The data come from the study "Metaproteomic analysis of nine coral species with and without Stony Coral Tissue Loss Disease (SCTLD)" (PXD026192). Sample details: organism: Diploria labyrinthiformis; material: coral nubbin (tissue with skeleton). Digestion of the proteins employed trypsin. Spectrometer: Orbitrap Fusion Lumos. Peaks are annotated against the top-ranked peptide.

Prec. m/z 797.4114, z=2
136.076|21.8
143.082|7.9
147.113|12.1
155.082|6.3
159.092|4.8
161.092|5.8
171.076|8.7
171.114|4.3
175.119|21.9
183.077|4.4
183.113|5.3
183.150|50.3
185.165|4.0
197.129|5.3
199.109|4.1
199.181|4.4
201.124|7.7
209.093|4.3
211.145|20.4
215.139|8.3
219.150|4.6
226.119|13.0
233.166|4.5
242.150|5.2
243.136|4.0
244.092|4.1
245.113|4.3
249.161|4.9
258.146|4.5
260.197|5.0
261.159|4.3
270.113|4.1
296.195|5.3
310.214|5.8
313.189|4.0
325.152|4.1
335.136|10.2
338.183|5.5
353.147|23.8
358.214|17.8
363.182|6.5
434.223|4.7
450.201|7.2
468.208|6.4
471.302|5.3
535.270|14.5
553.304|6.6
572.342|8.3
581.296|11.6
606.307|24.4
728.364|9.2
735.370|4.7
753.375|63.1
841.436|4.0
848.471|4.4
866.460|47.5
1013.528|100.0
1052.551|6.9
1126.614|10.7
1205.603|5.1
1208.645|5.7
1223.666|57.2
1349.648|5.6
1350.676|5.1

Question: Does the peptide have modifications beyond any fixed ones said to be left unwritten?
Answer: Yes, the peptide carries cyclisation to pyroglutamate on the N-terminus.

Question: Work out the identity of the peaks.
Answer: 155.082 -> a2; 171.114 -> int(TP-CO); 175.119 -> y1; 183.077 -> b2; 183.150 -> int(PI-CO); 199.109 -> int(TP); 211.145 -> int(PI); 233.166 -> int(IF-CO); 261.159 -> int(IF); 270.113 -> b3; 353.147 -> b4-H2O; 358.214 -> int(PIF); 363.182 -> y3; 434.223 -> y4; 450.201 -> b5-H2O; 468.208 -> b5; 471.302 -> int(PIFL); 535.270 -> y5; 553.304 -> a6; 581.296 -> b6; 606.307 -> y6; 728.364 -> b7; 735.370 -> y7-H2O; 753.375 -> y7; 866.460 -> y8; 1013.528 -> y9; 1126.614 -> y10; 1223.666 -> y11

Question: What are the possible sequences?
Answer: [-17.0265]-QASTPIFLFATAGMR
Reliability: 0.99
Lower-ranked matches: none

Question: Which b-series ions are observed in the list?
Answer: b2, b3, b5, b6 and b7.

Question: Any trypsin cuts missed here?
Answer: The peptide contains none.

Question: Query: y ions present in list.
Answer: y1, y3, y4, y5, y6, y7, y8, y9, y10 and y11.

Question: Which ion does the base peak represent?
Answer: The peak at m/z 1013.528 belongs to y9, i.e. the last 9 residues (FLFATAGMR), charge 1+.